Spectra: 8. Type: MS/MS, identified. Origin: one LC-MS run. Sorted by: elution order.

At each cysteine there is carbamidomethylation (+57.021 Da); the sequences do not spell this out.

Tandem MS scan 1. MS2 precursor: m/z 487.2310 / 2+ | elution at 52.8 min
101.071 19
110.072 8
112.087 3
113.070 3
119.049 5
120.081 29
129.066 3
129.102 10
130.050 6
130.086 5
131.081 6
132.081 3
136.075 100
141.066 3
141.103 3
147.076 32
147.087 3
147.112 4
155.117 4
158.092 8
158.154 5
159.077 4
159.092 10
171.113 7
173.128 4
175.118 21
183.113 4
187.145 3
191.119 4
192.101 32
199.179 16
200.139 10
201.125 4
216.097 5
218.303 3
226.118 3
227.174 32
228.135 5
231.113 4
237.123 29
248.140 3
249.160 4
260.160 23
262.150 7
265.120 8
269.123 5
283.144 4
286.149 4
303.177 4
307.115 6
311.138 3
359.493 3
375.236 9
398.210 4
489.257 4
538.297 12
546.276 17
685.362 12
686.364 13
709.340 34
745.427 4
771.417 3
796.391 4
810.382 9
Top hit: YTYGWQR
Estimated probability: 99%
Mods: none
Precursor error: +2.1 ppm
Protein match: Zn(2+) transporter (DASC09_044950, A0AAV5QRJ9)
Annotated peaks:
101.071 19 imm Q
110.072 8 ?
112.087 3 imm R-NH3
113.070 3 ?
119.049 5 ?
120.081 29 ?
129.066 3 ?
129.102 10 ?
130.050 6 ?
130.086 5 ?
131.081 6 ?
132.081 3 ?
136.075 100 imm Y
141.066 3 ?
141.103 3 ?
147.076 32 ?
147.087 3 ?
147.112 4 ?
155.117 4 ?
158.092 8 y1-NH3
158.154 5 ?
159.077 4 ?
159.092 10 imm W
171.113 7 ?
173.128 4 ?
175.118 21 y1
183.113 4 ?
187.145 3 ?
191.119 4 ?
192.101 32 ?
199.179 16 ?
200.139 10 ?
201.125 4 ?
216.097 5 ?
218.303 3 ?
226.118 3 ?
227.174 32 ?
228.135 5 ?
231.113 4 ?
237.123 29 a2
248.140 3 ?
249.160 4 ?
260.160 23 ?
262.150 7 ?
265.120 8 b2
269.123 5 ?
283.144 4 ?
286.149 4 y2-NH3
303.177 4 y2
307.115 6 ?
311.138 3 ?
359.493 3 ?
375.236 9 ?
398.210 4 ?
489.257 4 y3
538.297 12 ?
546.276 17 y4
685.362 12 ?
686.364 13 ?
709.340 34 y5
745.427 4 ?
771.417 3 ?
796.391 4 ?
810.382 9 y6

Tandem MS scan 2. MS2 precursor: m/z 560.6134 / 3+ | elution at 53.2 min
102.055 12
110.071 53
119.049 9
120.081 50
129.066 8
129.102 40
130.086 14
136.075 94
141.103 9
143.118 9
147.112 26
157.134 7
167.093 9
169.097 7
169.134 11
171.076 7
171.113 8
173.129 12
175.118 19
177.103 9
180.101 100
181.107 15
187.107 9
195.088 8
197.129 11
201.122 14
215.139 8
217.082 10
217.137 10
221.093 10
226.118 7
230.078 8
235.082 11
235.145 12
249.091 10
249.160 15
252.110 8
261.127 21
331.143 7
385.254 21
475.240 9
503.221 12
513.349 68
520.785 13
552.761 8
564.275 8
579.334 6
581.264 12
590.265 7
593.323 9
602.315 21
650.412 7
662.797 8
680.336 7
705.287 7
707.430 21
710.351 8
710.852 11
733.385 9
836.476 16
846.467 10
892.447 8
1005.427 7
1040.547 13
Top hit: IM[Oxidation]TDYGFEGHPLRK
Estimated probability: 99%
Mods: oxidation on M2
Precursor error: +2.8 ppm
Protein match: NADH:ubiquinone oxidoreductase 30kDa subunit domain-containing protein (DASC09_026890, A0AAV5QKX6)
Annotated peaks:
102.055 12 imm E
110.071 53 imm H
119.049 9 ?
120.081 50 imm F
129.066 8 ?
129.102 40 y1-H2O
130.086 14 y1-NH3
136.075 94 imm Y
141.103 9 ?
143.118 9 ?
147.112 26 y1
157.134 7 ?
167.093 9 int GH-CO
169.097 7 ?
169.134 11 ?
171.076 7 ?
171.113 8 ?
173.129 12 ?
175.118 19 ?
177.103 9 ?
180.101 100 ?
181.107 15 ?
187.107 9 ?
195.088 8 int GH
197.129 11 b2-CH4SO
201.122 14 ?
215.139 8 ?
217.082 10 int TD
217.137 10 ?
221.093 10 int YG
226.118 7 ?
230.078 8 ?
235.082 11 ?
235.145 12 ?
249.091 10 int M[Oxidation]T
249.160 15 ?
252.110 8 ?
261.127 21 b2
331.143 7 ?
385.254 21 ?
475.240 9 ?
503.221 12 ?
513.349 68 y4
520.785 13 y9++
552.761 8 ?
564.275 8 ?
579.334 6 ?
581.264 12 ?
590.265 7 ?
593.323 9 ?
602.315 21 y10++
650.412 7 y5
662.797 8 ?
680.336 7 ?
705.287 7 ?
707.430 21 y6
710.351 8 y12++
710.852 11 y12++ 13C
733.385 9 ?
836.476 16 y7
846.467 10 ?
892.447 8 ?
1005.427 7 ?
1040.547 13 ?

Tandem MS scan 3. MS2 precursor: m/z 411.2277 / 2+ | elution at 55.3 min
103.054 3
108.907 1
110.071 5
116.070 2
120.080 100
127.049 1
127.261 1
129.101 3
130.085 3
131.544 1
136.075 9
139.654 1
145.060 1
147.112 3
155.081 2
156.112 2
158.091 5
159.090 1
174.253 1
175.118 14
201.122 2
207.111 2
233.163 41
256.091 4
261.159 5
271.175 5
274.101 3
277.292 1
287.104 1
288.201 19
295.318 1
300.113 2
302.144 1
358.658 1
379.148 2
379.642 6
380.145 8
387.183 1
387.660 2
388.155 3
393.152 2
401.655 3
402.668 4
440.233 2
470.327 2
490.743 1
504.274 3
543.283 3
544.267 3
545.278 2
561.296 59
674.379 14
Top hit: FIGDKNK
Estimated probability: 95%
Mods: none
Precursor error: -4.2 ppm
Protein match: Scp160 protein (DASC09_048650, A0AAV5QRJ1)
Annotated peaks:
103.054 3 ?
108.907 1 ?
110.071 5 ?
116.070 2 ?
120.080 100 imm F
127.049 1 ?
127.261 1 ?
129.101 3 y1-H2O
130.085 3 y1-NH3
131.544 1 ?
136.075 9 ?
139.654 1 ?
145.060 1 ?
147.112 3 y1
155.081 2 ?
156.112 2 ?
158.091 5 ?
159.090 1 ?
174.253 1 ?
175.118 14 ?
201.122 2 ?
207.111 2 ?
233.163 41 a2
256.091 4 ?
261.159 5 b2
271.175 5 ?
274.101 3 ?
277.292 1 ?
287.104 1 ?
288.201 19 ?
295.318 1 ?
300.113 2 ?
302.144 1 ?
358.658 1 ?
379.148 2 ?
379.642 6 ?
380.145 8 ?
387.183 1 ?
387.660 2 ?
388.155 3 ?
393.152 2 ?
401.655 3 ?
402.668 4 ?
440.233 2 ?
470.327 2 ?
490.743 1 ?
504.274 3 y4
543.283 3 ?
544.267 3 ?
545.278 2 ?
561.296 59 b5
674.379 14 y6

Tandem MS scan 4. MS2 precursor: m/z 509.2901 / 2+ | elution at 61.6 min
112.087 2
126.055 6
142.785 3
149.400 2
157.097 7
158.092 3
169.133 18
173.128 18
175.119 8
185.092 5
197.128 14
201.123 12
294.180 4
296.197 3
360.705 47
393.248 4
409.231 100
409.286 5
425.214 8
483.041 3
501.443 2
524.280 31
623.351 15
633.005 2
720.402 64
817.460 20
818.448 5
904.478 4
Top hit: ISPPVVSYR
Estimated probability: 99%
Mods: none
Precursor error: +0.2 ppm
Protein match: Elongation factor 2 (DASC09_040460, A0AAV5QQ82)
Annotated peaks:
112.087 2 imm R-NH3
126.055 6 ?
142.785 3 ?
149.400 2 ?
157.097 7 int SP-CO
158.092 3 y1-NH3
169.133 18 int PV-CO
173.128 18 a2
175.119 8 y1
185.092 5 int SP
197.128 14 int PV
201.123 12 b2
294.180 4 int PPV
296.197 3 int PVV
360.705 47 y6++
393.248 4 int PPVV
409.231 100 y7++
409.286 5 ?
425.214 8 y3
483.041 3 ?
501.443 2 ?
524.280 31 y4
623.351 15 y5
633.005 2 ?
720.402 64 y6
817.460 20 y7
818.448 5 ?
904.478 4 ?

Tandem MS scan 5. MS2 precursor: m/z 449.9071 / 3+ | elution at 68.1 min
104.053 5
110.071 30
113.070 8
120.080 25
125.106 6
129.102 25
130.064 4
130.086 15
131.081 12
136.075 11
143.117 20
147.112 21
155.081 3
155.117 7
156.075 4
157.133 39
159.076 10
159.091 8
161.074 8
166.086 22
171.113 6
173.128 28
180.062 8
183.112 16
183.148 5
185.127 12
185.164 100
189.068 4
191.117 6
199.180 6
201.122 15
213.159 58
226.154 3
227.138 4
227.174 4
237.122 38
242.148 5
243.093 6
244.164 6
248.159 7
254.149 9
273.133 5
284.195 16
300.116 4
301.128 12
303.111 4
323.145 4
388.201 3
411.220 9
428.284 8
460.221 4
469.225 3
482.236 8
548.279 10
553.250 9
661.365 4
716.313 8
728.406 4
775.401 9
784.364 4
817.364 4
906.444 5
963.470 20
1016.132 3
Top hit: LSAIGMNIHYTK
Estimated probability: 99%
Mods: none
Precursor error: -1.6 ppm
Protein match: Hydroxyacid dehydrogenase (DASC09_053710, A0AAV5QU55)
Annotated peaks:
104.053 5 imm M
110.071 30 imm H
113.070 8 ?
120.080 25 ?
125.106 6 ?
129.102 25 y1-H2O
130.064 4 ?
130.086 15 y1-NH3
131.081 12 ?
136.075 11 imm Y
143.117 20 ?
147.112 21 y1
155.081 3 ?
155.117 7 ?
156.075 4 ?
157.133 39 ?
159.076 10 ?
159.091 8 ?
161.074 8 ?
166.086 22 ?
171.113 6 ?
173.128 28 a2
180.062 8 ?
183.112 16 b2-H2O
183.148 5 ?
185.127 12 ?
185.164 100 ?
189.068 4 ?
191.117 6 ?
199.180 6 ?
201.122 15 b2
213.159 58 ?
226.154 3 ?
227.138 4 ?
227.174 4 ?
237.122 38 ?
242.148 5 int AIG
243.093 6 ?
244.164 6 a3
248.159 7 y2
254.149 9 b3-H2O
273.133 5 ?
284.195 16 ?
300.116 4 ?
301.128 12 ?
303.111 4 int GMN
323.145 4 ?
388.201 3 y6++
411.220 9 y3
428.284 8 ?
460.221 4 ?
469.225 3 ?
482.236 8 y8++
548.279 10 y4
553.250 9 ?
661.365 4 y5
716.313 8 ?
728.406 4 ?
775.401 9 y6
784.364 4 ?
817.364 4 ?
906.444 5 y7
963.470 20 y8
1016.132 3 ?

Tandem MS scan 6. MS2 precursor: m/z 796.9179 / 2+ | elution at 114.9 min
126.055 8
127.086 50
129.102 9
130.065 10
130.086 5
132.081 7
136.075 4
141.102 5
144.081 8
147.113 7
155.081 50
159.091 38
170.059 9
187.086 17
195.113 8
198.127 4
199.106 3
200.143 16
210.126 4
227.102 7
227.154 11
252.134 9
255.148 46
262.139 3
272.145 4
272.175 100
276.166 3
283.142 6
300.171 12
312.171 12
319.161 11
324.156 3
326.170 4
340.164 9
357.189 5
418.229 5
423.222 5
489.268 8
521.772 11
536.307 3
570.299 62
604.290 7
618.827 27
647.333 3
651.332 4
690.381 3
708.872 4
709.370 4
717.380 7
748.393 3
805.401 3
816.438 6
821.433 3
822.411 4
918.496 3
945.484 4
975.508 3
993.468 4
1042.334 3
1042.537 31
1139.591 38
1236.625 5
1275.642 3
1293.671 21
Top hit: WIGPPPEVIDAVGDK
Estimated probability: 99%
Mods: none
Precursor error: -2.1 ppm
Protein match: Pyruvate carboxylase (DASC09_051060, A0AAV5QSU1)
Annotated peaks:
126.055 8 ?
127.086 50 int GP-CO
129.102 9 y1-H2O
130.065 10 ?
130.086 5 y1-NH3
132.081 7 ?
136.075 4 ?
141.102 5 ?
144.081 8 ?
147.113 7 y1
155.081 50 int GP
159.091 38 imm W
170.059 9 ?
187.086 17 ?
195.113 8 int PP
198.127 4 ?
199.106 3 int PE-CO
200.143 16 ?
210.126 4 ?
227.102 7 int PE
227.154 11 ?
252.134 9 int GPP
255.148 46 ?
262.139 3 y2
272.145 4 ?
272.175 100 a2
276.166 3 ?
283.142 6 ?
300.171 12 b2
312.171 12 ?
319.161 11 y3
324.156 3 int PPE
326.170 4 int PEV
340.164 9 ?
357.189 5 b3
418.229 5 y4
423.222 5 int PPEV
489.268 8 y5
521.772 11 y10++
536.307 3 int PPEVI
570.299 62 y11++
604.290 7 y6
618.827 27 y12++
647.333 3 y13++
651.332 4 int PPEVID
690.381 3 ?
708.872 4 ?
709.370 4 ?
717.380 7 y7
748.393 3 ?
805.401 3 ?
816.438 6 y8
821.433 3 ?
822.411 4 ?
918.496 3 ?
945.484 4 y9
975.508 3 ?
993.468 4 ?
1042.334 3 ?
1042.537 31 y10
1139.591 38 y11
1236.625 5 y12
1275.642 3 y13-H2O
1293.671 21 y13

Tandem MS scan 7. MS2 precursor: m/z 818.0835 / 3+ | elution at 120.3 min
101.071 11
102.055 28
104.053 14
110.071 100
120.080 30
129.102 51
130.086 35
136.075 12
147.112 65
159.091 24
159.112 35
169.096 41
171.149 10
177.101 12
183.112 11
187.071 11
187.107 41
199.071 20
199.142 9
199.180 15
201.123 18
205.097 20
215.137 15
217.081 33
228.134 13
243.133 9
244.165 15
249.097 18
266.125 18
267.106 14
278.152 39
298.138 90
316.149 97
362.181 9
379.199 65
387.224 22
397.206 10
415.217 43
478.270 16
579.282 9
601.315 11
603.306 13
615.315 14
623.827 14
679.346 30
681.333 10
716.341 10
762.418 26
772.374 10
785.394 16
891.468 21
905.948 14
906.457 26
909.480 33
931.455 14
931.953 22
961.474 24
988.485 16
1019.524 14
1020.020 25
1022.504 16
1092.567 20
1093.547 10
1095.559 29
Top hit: VSEVVQHELAHQWFGNLVTMK
Estimated probability: 99%
Mods: none
Precursor error: -3.4 ppm
Protein match: Aminopeptidase (DASC09_049120, A0AAV5QRS4)
Annotated peaks:
101.071 11 imm Q
102.055 28 imm E
104.053 14 imm M
110.071 100 imm H
120.080 30 imm F
129.102 51 y1-H2O
130.086 35 y1-NH3
136.075 12 ?
147.112 65 y1
159.091 24 imm W
159.112 35 a2
169.096 41 b2-H2O
171.149 10 int VV-CO
177.101 12 int FG-CO
183.112 11 int VT-H2O
187.071 11 ?
187.107 41 b2
199.071 20 int SE-H2O
199.142 9 int VV
199.180 15 ?
201.123 18 int VT
205.097 20 int FG
215.137 15 int EL-CO
217.081 33 int SE
228.134 13 int VQ
243.133 9 int EL
244.165 15 ?
249.097 18 int HE-H2O
266.125 18 int QH
267.106 14 int HE
278.152 39 y2
298.138 90 b3-H2O
316.149 97 b3
362.181 9 ?
379.199 65 y3
387.224 22 a4
397.206 10 b4-H2O
415.217 43 b4
478.270 16 y4
579.282 9 ?
601.315 11 ?
603.306 13 y10-H2O++
615.315 14 b11++
623.827 14 ?
679.346 30 b12++
681.333 10 ?
716.341 10 ?
762.418 26 y7
772.374 10 b13++
785.394 16 ?
891.468 21 y8-H2O
905.948 14 y15++
906.457 26 y15++ 13C
909.480 33 y8
931.455 14 b16++
931.953 22 b16++ 13C
961.474 24 y16-NH3++
988.485 16 ?
1019.524 14 y17++
1020.020 25 y17++ 13C
1022.504 16 ?
1092.567 20 b10
1093.547 10 ?
1095.559 29 y9

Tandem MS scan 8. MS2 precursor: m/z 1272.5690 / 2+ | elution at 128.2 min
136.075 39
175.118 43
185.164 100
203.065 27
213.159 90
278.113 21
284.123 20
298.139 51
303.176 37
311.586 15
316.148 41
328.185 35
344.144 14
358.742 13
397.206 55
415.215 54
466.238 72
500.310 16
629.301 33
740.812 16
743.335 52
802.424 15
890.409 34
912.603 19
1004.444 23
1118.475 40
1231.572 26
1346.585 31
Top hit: LVDSIDDYNYDLNNFNYYQR
Estimated probability: 99%
Mods: none
Precursor error: -0.3 ppm
Protein match: MPN domain-containing protein (DASC09_045020, A0AAV5QRZ9)
Annotated peaks:
136.075 39 imm Y
175.118 43 y1
185.164 100 a2
203.065 27 int DS
213.159 90 b2
278.113 21 int YN
284.123 20 ?
298.139 51 int DSI-H2O
303.176 37 y2
311.586 15 ?
316.148 41 int DSI
328.185 35 b3
344.144 14 int IDD
358.742 13 ?
397.206 55 b4-H2O
415.215 54 b4
466.238 72 y3
500.310 16 ?
629.301 33 y4
740.812 16 ?
743.335 52 y5
802.424 15 ?
890.409 34 y6
912.603 19 ?
1004.444 23 y7
1118.475 40 ?
1231.572 26 y9
1346.585 31 ?

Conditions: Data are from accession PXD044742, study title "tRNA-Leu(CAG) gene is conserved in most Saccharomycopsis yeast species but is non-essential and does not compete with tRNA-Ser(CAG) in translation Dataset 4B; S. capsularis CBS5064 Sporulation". The sample comes from Saccharomycopsis capsularis. Cells scraped from sporulation plates; PreOmics iST lysis, reduction, alkylation, LysC/trypsin digestion, with or without iST fractionation; C18 nanoLC (60 or 180 min) on Q Exactive, data-dependent top-12 HCD. Recorded for this sample: strain: CBS 5064; material: cells; treatment: sporulation conditions; medium: YM agar; time: 24 days at 25 °C. The digest was prepared with trypsin. Which instrument and fragmentation? Q Exactive and HCD.